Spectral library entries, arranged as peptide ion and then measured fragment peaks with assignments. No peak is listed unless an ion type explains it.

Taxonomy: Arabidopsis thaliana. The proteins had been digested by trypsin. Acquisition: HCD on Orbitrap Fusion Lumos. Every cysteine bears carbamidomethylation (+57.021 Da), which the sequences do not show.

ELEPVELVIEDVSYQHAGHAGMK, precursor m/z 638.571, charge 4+
1. [215.139, 93] a2
2. [243.134, 100] b2
3. [326.172, 86] EPV internal
4. [344.184, 35] a3
5. [593.781, 36] y11^2+
6. [600.296, 27] y6
7. [643.312, 41] y12^2+
8. [671.332, 34] y7
9. [697.346, 32] b6
10. [700.827, 62] y13^2+
11. [765.349, 93] y14^2+
12. [808.403, 33] y8
13. [810.427, 44] b7
14. [821.893, 89] y15^2+
15. [1186.554, 29] y11
Est. probability: 98%

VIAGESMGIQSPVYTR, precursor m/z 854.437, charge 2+
1. [175.118, 35] y1
2. [185.164, 69] a2
3. [213.159, 45] b2
4. [635.354, 47] y5
5. [722.385, 47] y6
6. [832.428, 22] y7-18
7. [833.426, 35] y7-17
8. [850.445, 67] y7
9. [1020.550, 100] y9
10. [1151.592, 46] y10
11. [1238.625, 66] y11
12. [1424.689, 36] y13
13. [1495.730, 52] y14
Est. probability: 90%